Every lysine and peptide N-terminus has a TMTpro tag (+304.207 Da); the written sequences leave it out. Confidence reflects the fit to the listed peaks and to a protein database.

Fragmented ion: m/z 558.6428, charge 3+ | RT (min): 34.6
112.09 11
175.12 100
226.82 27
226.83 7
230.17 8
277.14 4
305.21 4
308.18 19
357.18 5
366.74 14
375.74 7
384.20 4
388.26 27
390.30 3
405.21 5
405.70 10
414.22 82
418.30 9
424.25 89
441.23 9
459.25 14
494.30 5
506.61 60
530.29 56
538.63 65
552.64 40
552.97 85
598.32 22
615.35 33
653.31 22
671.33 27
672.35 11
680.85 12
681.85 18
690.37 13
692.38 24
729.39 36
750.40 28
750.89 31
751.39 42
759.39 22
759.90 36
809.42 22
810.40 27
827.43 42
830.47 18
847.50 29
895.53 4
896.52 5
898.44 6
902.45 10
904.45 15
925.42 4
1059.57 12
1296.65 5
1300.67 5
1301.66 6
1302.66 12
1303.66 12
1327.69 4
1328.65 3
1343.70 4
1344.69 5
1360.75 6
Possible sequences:
- LTGRDPDFHRR (99%)
Modified residues: only the fixed ones
Theoretical neutral mass: 1672.9082 Da
Precursor mass error: -1.0 ppm
Share of listed intensity explained: 58%
Cleavages seen: 6 of 10
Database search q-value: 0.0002
Neutral mass: 1672.907 Da
Annotation:
175.12 y1 +R
615.35 y4 +FHR
308.18 y4²⁺
827.43 y6 +PD
414.22 y6²⁺
418.30 b1 +L
366.74 b4²⁺ +TGR
847.50 b5 +D
424.25 b5²⁺
1059.57 b7 +PD
530.29 b7²⁺
1343.70 b9 +FH
672.35 b9²⁺
750.40 b10²⁺ +R
598.32 y4-NH3
357.18 y5-NH3²⁺
809.42 y6-H2O
810.40 y6-NH3
405.21 y6-H2O²⁺
405.70 y6-NH3²⁺
925.42 y7-NH3
830.47 b5-NH3
390.30 a1
552.64 parent-H2O³⁺
552.97 parent-NH3³⁺
441.23 int(FHR)
653.31 int(PDFHR)
112.09 immonium R-NH3
305.21 whole tag
1344.69 b9 M+1

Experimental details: Protein cleavage by trypsin. The mass spectrometer used for acquisition was Orbitrap Fusion Lumos.